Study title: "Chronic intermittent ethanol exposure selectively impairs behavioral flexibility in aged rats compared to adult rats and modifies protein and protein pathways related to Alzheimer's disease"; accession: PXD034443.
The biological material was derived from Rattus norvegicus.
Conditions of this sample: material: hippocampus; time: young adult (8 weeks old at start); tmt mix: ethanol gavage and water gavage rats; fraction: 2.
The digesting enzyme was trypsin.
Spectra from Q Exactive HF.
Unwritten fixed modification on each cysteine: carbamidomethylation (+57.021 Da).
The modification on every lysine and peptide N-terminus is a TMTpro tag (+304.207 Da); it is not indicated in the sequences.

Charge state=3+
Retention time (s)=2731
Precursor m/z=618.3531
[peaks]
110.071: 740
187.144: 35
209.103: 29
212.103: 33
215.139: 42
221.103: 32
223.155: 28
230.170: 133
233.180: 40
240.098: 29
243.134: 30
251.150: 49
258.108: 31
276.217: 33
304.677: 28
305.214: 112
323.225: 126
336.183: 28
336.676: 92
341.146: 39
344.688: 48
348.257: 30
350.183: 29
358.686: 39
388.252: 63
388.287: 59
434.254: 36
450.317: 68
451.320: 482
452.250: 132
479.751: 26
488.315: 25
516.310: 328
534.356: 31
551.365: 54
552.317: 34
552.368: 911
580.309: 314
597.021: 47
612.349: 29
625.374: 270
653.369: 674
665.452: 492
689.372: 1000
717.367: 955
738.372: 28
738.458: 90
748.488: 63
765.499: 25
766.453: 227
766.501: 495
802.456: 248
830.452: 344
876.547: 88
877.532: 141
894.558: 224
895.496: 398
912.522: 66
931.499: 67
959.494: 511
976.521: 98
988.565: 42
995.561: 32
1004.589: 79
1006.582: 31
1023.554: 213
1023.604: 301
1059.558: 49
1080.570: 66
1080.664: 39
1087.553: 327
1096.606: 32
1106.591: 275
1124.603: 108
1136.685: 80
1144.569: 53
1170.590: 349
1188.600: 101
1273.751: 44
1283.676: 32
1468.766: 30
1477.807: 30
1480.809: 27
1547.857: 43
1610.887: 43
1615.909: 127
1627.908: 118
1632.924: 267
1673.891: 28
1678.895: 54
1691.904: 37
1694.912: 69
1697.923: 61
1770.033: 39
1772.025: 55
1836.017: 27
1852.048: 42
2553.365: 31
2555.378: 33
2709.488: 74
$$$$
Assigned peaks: y1 +K at 451.320, y2 +T at 552.368, y3 +L at 665.452, y4 +T at 766.501, y5 +Q at 894.558, y6 +E at 1023.604, y7 +L at 1136.685, y8 +H at 1273.751, b1 +M[+15.9949] at 452.250, b2 +Q at 580.309, b3 +H at 717.367, b4 +L at 830.452, b5 +E at 959.494, b6 +Q at 1087.553, b7 +T at 1188.600, y2-H2O at 534.356, y4-H2O at 748.488, y5-H2O at 876.547, y5-NH3 at 877.532, y6-NH3 at 1006.582, b2-CH4SO at 516.310, b3-CH4SO at 653.369, b3-H2O++ at 350.183, b4-CH4SO at 766.453, b5-CH4SO at 895.496, b6-CH4SO at 1023.554, b7-CH4SO at 1124.603, b7-H2O at 1170.590, b8-H2O at 1283.676, a2 at 552.317, a3 at 689.372, a4 at 802.456, a5 at 931.499, a6 at 1059.558, precursor-CH4SO+++ at 597.021, precursor-H2O+++ at 612.349, TL-CO internal at 187.144, TL internal at 215.139, HL-CO internal at 223.155, EQ-H2O internal at 240.098, LE internal at 243.134, HL internal at 251.150, EQ internal at 258.108, Imm-H at 110.071, cleaved tag at 305.214
Assignment: M[+15.9949]QHLEQTLTK
Confidence: 99%
Modified residues: oxidation on M1
Elemental formula: C68[13C]14H139N17[15N]4O24S
Theoretical neutral mass: 1852.0374 Da
Precursor error: +0.1 ppm
Matched intensity: 76%